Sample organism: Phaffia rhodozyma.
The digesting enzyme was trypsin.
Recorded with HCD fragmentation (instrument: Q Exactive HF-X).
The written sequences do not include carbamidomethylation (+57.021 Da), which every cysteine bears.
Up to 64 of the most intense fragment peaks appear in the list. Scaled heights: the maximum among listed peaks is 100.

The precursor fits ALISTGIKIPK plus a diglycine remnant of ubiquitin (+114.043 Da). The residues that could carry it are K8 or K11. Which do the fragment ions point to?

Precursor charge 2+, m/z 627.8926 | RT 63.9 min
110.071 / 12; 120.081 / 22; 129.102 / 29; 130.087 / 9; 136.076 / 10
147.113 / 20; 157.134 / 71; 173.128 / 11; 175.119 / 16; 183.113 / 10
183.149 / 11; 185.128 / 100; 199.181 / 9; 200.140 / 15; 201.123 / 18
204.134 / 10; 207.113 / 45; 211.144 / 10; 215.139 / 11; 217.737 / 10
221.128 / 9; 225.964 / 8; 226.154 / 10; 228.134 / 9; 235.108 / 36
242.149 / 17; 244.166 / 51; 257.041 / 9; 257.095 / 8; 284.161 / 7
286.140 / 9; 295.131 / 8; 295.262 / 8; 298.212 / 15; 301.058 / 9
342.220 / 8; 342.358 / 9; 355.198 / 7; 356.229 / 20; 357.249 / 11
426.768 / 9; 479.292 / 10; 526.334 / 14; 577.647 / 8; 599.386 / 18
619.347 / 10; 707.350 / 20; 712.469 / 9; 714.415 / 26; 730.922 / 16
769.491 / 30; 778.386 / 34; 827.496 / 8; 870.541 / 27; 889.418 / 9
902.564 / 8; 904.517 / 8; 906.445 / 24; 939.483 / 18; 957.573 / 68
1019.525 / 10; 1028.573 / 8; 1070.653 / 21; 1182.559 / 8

The ions y_1 at 147.113, y_2 at 244.166 and y_3 at 357.249 fit K8 and not K11. Position of the modification: K8. Written out: ALISTGIK[+114.0429]IPK.

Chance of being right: 99%
What each peak is: 129.102 = y_1-H2O, 130.087 = y_1-NH3, 147.113 = y_1, 157.134 = a_2, 173.128 = int. IS-CO, 183.113 = int. IS-H2O, 183.149 = int. IP-CO, 185.128 = b_2, 201.123 = int. IS, 211.144 = int. IP, 226.154 = y_2-H2O, 244.166 = y_2, 298.212 = b_3, 356.229 = int. IK[+114.0429], 357.249 = y_3, 426.768 = y_7-H2O++, 479.292 = y_8++, 526.334 = int. GIK[+114.0429]I, 599.386 = y_4, 712.469 = y_5, 769.491 = y_6, 870.541 = y_7, 957.573 = y_8, 1070.653 = y_9